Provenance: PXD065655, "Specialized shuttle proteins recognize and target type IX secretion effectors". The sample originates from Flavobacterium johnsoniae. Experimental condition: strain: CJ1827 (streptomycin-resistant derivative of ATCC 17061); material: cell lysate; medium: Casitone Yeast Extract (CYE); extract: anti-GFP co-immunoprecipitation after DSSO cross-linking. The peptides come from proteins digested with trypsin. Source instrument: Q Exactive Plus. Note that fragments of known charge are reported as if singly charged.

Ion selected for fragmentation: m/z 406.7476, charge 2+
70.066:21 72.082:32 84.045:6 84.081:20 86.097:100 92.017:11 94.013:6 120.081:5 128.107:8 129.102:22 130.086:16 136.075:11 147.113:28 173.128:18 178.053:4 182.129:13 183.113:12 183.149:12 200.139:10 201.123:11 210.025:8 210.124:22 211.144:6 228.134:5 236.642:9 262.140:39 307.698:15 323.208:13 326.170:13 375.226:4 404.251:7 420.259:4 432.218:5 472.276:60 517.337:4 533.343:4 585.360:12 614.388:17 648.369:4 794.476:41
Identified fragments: 147.113 y1, 262.140 y2, 375.226 y3, 472.276 y4, 236.642 y4²⁺, 585.360 y5, 228.134 b2, 129.102 y1-H2O, 130.086 y1-NH3, 210.124 b2-H2O, 323.208 b3-H2O, 420.259 b4-H2O, 533.343 b5-H2O, 648.369 b6-H2O, 200.139 a2, 183.149 IP-CO internal, 211.144 IP internal, 326.170 PID internal, 70.066 imm(P), 72.082 imm(V), 84.045 imm(Q-NH3), 84.081 imm(K-NH3), 86.097 imm(L/I)
Proposed sequence: QVIPIDK
Confidence: confident
Explained intensity: 70%
Backbone bonds with an ion: 5 of 6
Precursor neutral mass: 811.481 Da
Order not shown by the fragments: Q1-V2